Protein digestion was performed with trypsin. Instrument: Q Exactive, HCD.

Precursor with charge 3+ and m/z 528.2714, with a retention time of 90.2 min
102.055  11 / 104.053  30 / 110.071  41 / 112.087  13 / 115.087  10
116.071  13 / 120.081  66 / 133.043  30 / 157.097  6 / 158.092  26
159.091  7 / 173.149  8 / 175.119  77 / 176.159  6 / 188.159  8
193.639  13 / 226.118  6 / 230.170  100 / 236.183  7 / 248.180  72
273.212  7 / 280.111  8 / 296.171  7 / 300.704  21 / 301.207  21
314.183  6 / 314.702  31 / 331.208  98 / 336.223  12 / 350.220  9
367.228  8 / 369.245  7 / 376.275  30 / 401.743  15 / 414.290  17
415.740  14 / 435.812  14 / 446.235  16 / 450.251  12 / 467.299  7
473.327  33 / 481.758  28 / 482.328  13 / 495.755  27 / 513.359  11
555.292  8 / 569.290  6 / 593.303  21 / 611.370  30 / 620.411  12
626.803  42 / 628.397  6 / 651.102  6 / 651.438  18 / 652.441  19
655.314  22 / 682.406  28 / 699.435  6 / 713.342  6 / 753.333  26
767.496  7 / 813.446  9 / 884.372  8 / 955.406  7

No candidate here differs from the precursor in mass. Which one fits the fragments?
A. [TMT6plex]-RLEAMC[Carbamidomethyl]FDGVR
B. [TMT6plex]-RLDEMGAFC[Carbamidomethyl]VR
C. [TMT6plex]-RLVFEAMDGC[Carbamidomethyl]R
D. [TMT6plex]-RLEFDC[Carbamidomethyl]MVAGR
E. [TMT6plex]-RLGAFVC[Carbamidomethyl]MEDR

Candidate A. b and y ion matches: 17 for A, 3 for B, 2 for C, 5 for D and 2 for E.

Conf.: secure
Fragment assignments: E immonium = 102.055, M immonium = 104.053, R-NH3 immonium = 112.087, F immonium = 120.081, C(cam) immonium = 133.043, internal GV = 157.097, y1-NH3+ = 158.092, y1+ = 175.119, b1++ = 193.639, whole tag = 230.170, y3-NH3+ = 314.183, b3++ = 314.702, y3+ = 331.208, b4++ = 350.220, b5++ = 415.740, y4+ = 446.235, b2-NH3+ = 482.328, b6++ = 495.755, b7++ = 569.290, y5+ = 593.303, b3-NH3+ = 611.370, b8++ = 626.803, b3+ = 628.397, b9++ = 655.314, b4-NH3+ = 682.406, b4+ = 699.435, y6+ = 753.333, b5-NH3+ = 813.446, y7+ = 884.372, y8+ = 955.406